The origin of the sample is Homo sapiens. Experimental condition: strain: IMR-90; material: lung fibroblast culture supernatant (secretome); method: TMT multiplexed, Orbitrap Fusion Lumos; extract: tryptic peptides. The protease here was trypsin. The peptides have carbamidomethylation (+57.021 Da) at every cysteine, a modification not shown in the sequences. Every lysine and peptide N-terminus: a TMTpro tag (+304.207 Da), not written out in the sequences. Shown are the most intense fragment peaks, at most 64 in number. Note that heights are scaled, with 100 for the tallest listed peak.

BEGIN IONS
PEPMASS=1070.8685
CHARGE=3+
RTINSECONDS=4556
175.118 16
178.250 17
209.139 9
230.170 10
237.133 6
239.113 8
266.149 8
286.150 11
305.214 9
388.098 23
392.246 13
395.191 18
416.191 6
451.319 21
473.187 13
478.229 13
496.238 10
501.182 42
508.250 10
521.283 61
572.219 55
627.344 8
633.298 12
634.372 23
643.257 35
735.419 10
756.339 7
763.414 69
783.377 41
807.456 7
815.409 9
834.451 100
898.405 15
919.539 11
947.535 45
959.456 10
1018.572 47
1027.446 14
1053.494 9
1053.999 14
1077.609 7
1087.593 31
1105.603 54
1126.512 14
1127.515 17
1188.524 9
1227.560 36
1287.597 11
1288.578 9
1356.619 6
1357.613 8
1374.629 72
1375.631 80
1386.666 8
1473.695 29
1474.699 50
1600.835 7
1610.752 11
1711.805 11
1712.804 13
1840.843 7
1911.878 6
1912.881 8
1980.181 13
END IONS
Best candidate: SELEAIASPPAETHVFTVEDFDAFQR
Assignment confidence: confident, 99%
Next best: none in contention
Chemical formula: C138[13C]7H217N33[15N]2O47; Calculated monoisotopic mass: 3209.5842 Da; Precursor error: -0.2 ppm; Share of listed intensity explained: 76%; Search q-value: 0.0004; Protein match: Collagen alpha-1(XII) chain (COL12A1, Q99715); Taxon: Homo sapiens; Observed mass: 3209.584 Da; Order not shown by the fragments: F21-Q25
Ions assigned: 834.451 [b5], 1375.631 [y11 13C], 1374.629 [y11], 763.414 [b4], 521.283 [b2], 1105.603 [b8], 1474.699 [y12 13C], 1018.572 [b7], 947.535 [b6], 783.377 [y6], 1227.560 [y10], 1087.593 [b8-H2O], 1473.695 [y12], 634.372 [b3], 395.191 [int(PPAE)], 1127.515 [y9 13C], 175.118 [y1], 898.405 [y7], 1126.512 [y9], 1027.446 [y8], 1053.999 [y18++ 13C], 1712.804 [y14 13C], 392.246 [b1], 633.298 [int(PPAETH)], 286.150 [y2-NH3], 1711.805 [y14], 1610.752 [y13], 919.539 [a6], 735.419 [a4], 496.238 [int(PPAET)], 305.214 [intact tag], 1053.494 [y18++], 209.139 [int(HV-CO)], 239.113 [int(TH)], 266.149 [int(PPA)], 1357.613 [y11-NH3], 1912.881 [y16 13C], 1600.835 [b13], 1077.609 [a8], 1840.843 [y15], 1356.619 [y11-H2O], 1911.878 [y16], 237.133 [int(HV)]